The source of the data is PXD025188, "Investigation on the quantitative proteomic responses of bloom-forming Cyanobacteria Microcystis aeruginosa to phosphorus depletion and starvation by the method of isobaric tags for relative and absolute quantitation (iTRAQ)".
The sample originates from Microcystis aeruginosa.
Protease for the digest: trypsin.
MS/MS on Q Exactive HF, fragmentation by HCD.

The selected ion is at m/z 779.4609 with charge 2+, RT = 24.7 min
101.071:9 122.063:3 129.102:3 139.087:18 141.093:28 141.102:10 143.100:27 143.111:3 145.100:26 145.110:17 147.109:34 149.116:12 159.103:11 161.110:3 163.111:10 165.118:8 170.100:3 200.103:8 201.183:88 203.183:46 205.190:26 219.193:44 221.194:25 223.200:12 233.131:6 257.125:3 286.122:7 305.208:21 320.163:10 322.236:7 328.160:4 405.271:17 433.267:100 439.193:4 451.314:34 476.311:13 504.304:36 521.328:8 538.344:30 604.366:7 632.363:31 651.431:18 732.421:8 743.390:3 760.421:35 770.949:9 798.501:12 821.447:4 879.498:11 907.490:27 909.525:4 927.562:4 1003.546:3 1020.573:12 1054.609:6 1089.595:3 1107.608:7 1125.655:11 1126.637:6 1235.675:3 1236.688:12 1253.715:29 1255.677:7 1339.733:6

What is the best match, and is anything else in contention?
[iTRAQ8plex]-QAQQFLSK[iTRAQ8plex]
Certainty: confident, 99%

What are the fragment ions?
y1 at 451.314, y2 at 538.344, y3 at 651.431, y4 at 798.501, y6 at 1054.609, y7 at 1125.655, b1 at 433.267, b2 at 504.304, b3 at 632.363, b4 at 760.421, b5 at 907.490, b6 at 1020.573, b7 at 1107.608, y2-17 at 521.328, y5-17 at 909.525, b4-17 at 743.390, b6-17 at 1003.546, b7-18 at 1089.595, a1 at 405.271, a2 at 476.311, a3 at 604.366, a5 at 879.498, p-17^2 at 770.949, internal AQ at 200.103, internal QQ at 257.125, internal AQQ at 328.160, Imm-Q at 101.071

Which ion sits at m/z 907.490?
That peak, m/z 907.490, is b5: the first 5 residues (QAQQF), charge 1+.

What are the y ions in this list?
y1, y2, y3, y4, y6 and y7.

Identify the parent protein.
Photosystem II reaction center protein Y (psbY, B0JKN9), residues 30 to 37.

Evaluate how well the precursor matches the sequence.
Error in ppm: -4.1 (calculated m/z 779.4641).